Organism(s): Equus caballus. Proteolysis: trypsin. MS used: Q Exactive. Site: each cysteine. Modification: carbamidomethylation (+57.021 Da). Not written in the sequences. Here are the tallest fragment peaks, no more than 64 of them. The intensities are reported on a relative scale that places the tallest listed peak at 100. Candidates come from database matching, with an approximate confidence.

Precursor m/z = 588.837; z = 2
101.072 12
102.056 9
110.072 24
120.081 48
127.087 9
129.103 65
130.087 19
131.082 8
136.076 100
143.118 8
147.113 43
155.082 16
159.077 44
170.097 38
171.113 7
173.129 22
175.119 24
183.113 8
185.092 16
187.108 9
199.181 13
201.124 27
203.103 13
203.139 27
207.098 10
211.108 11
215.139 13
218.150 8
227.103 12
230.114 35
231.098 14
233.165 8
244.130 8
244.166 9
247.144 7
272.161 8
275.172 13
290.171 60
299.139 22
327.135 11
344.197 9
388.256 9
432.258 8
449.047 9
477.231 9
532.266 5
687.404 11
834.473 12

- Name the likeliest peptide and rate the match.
  TGAIFVAEIGAK
Confidence in the match: 0.99

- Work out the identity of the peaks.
  * 129.10 = y1-H2O
* 120.08 = imm F
* 159.08 = b2
* 147.11 = y1
* 230.11 = b3
* 201.12 = y2-NH3
* 130.09 = y1-NH3
* 275.17 = y3
* 834.47 = y8
* 687.40 = y7
* 388.26 = y4
* 102.06 = imm E
* 131.08 = a2
* 218.15 = y2

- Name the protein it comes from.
  NHL repeat-containing protein 3 (NHLRC3, A0A9L0RXC4), residues 399 to 410.

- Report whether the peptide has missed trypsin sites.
  No missed cleavages.

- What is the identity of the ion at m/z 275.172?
  That's y3 at m/z 275.172, in other words the last 3 residues (GAK), charge 1+.

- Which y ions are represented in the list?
  y1, y2, y3, y4, y7 and y8.